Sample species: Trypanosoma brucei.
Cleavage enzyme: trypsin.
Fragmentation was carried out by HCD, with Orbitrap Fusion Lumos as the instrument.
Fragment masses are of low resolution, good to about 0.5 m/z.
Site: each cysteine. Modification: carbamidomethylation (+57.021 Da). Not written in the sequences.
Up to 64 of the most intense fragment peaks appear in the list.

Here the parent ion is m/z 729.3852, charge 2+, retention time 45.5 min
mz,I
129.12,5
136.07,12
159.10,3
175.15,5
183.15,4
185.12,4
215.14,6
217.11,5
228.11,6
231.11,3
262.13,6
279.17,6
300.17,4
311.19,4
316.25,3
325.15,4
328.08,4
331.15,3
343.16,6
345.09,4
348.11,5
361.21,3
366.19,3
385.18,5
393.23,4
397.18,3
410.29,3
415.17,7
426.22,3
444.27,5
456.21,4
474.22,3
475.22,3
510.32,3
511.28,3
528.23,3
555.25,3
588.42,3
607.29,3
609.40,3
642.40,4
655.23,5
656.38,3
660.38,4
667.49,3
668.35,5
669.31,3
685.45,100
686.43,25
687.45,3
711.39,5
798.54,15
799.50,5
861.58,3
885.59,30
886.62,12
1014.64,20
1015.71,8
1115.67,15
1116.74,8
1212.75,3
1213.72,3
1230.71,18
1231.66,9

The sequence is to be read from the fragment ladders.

Converting the precursor at m/z 729.3852 (2+) to neutral mass gives 1456.756 Da.

y ladder (C-terminus first), start = water + proton (19.018):
y1 175.15: +156.13 = R
y2 262.13: +86.98 = S
y3 361.21: +99.08 = V
y4 475.22: +114.01 = N
y5 588.42: +113.20 = L/I
y6 685.45: +97.03 = P
y7 798.54: +113.09 = L/I
y8 885.59: +87.05 = S
y9 1014.64: +129.05 = E
y10 1115.67: +101.03 = T
y11 1230.71: +115.04 = D
Interval from the last y ion to the full peptide (MH+): 227.05 = a gap that may be A + R, or K/Q + V, or L/I + N (this step gives no order)

Beginning at a proton (1.007), read the b ions from the N-terminus:
b 129.12: +128.11 = a gap that may be K/Q, or A + G (this step gives no order)
b 228.11: +98.99 = V
b 343.16: +115.05 = D
b 444.27: +101.11 = T
b 660.38: +216.11 = a gap that may be D + T, or E + S (this step gives no order)

What the steps support is <128.11>VDTESLPLNVSR; they leave the rest open. L stands for leucine or isoleucine, which have the same mass.

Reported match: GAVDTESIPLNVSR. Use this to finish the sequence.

GA weighs 128.059, for the gap of 128.11.
Its calculated mass is 1456.752 Da, and the precursor gives 1456.756.

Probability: 0.99
Marked peaks: 129.12 = b2 | 175.15 = y1 | 228.11 = b3 | 262.13 = y2 | 325.15 = b4-18 | 343.16 = b4 | 361.21 = y3 | 426.22 = b5-18 | 444.27 = b5 | 475.22 = y4 | 555.25 = b6-18 | 588.42 = y5 | 642.40 = b7-18 | 660.38 = b7 | 667.49 = y6-18 | 668.35 = y6-17 | 685.45 = y6 | 686.43 = y6 isotope | 798.54 = y7 | 799.50 = y7 isotope | 885.59 = y8 | 886.62 = y8 isotope | 1014.64 = y9 | 1015.71 = y9 isotope | 1115.67 = y10 | 1116.74 = y10 isotope | 1212.75 = y11-18 | 1230.71 = y11 | 1231.66 = y11 isotope